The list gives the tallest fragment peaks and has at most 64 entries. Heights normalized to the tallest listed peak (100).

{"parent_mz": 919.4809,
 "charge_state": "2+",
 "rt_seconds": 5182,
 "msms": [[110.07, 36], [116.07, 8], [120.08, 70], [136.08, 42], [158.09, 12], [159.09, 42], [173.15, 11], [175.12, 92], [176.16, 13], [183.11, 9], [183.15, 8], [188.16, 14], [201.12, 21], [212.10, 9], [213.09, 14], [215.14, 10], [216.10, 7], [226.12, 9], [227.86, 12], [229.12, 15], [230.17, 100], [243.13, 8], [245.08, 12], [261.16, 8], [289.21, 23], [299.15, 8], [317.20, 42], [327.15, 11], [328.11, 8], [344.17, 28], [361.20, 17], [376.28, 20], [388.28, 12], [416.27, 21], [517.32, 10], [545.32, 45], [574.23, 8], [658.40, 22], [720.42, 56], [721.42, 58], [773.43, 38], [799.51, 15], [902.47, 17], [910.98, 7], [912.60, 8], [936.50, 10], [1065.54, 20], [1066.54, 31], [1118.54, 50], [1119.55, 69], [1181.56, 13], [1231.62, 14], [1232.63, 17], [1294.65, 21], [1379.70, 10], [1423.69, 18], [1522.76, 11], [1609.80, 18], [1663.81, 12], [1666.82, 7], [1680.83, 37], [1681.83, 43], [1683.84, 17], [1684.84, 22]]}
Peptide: (+229.16)-SVELDETDIFVWR - 99%
Precursor error: +0.6 ppm | Matched intensity: 61% | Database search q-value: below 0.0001 | Taxon: Drosophila melanogaster | Observed mass: 1836.947 Da | Order taken from the database: T7-D8, F10-V11
Fragment annotation:
mz,ion
120.08,imm(F)
158.09,y1-NH3
159.09,imm(W)
175.12,y1
201.12,internal-VE-CO
215.14,internal-EL-CO
229.12,internal-VE
230.17,intact tag
243.13,internal-EL
245.08,internal-DE
261.16,internal-IF
289.21,a1
317.20,b1
344.17,y2-NH3
361.20,y2
388.28,a2
416.27,b2
517.32,a3
545.32,b3
658.40,b4
720.42,y5
773.43,b5
902.47,b6
910.98,precursor-NH3^2
936.50,y7
1065.54,y8
1118.54,b8
1119.55,b8 isotope
1231.62,b9
1232.63,b9 isotope

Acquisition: organism=Drosophila melanogaster. Recorded for this sample: extract: iPOND streptavidin pull-down of EdU-labelled nascent chromatin; multiplexed conditions: EdU pulse and thymidine chase replicates. The sample was digested using trypsin. Fragmentation by HCD.